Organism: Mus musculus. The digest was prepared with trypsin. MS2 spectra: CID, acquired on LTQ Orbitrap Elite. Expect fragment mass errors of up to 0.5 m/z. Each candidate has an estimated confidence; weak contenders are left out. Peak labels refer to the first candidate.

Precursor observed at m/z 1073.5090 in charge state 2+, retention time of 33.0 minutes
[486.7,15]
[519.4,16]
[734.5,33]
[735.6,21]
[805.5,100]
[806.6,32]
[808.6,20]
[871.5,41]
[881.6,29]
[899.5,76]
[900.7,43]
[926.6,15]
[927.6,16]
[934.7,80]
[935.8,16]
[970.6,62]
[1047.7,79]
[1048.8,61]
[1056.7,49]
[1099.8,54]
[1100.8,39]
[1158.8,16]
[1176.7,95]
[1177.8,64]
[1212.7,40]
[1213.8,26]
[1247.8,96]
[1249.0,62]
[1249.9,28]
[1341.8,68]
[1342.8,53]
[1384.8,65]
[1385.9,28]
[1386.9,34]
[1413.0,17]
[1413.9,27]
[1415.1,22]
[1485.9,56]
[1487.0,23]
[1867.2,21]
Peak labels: 519.4 -> y4, 734.5 -> y6 +SQ, 805.5 -> y7 +A, 934.7 -> y8 +E, 1047.7 -> y9 +L, 1176.7 -> y10 +E, 1247.8 -> y11 +A, 1384.8 -> y12 +H, 1485.9 -> y13 +T, 899.5 -> b7, 970.6 -> b8 +A, 1099.8 -> b9 +E, 1212.7 -> b10 +L, 1341.8 -> b11 +E, 1413.0 -> b12 +A, 1158.8 -> y10-18, 881.6 -> b7-18, 871.5 -> a7, 806.6 -> y7 13C, 900.7 -> b7 13C, 935.8 -> y8 13C, 1048.8 -> y9 13C, 1100.8 -> b9 13C, 1177.8 -> y10 13C, 1213.8 -> b10 13C, 1249.0 -> y11 13C, 1342.8 -> b11 13C, 1385.9 -> y12 13C, 1487.0 -> y13 13C
Possible sequences:
#1 (-17.03)-QKYEETHAELEASQKESR	99%
Modifications: cyclisation to pyroglutamate on the N-terminus; Calculated mass: 2144.9974 Da; Precursor mass error: +2.8 ppm; Backbone bonds with an ion: 9 of 17; Organism: Mus musculus; Precursor neutral mass: 2145.003 Da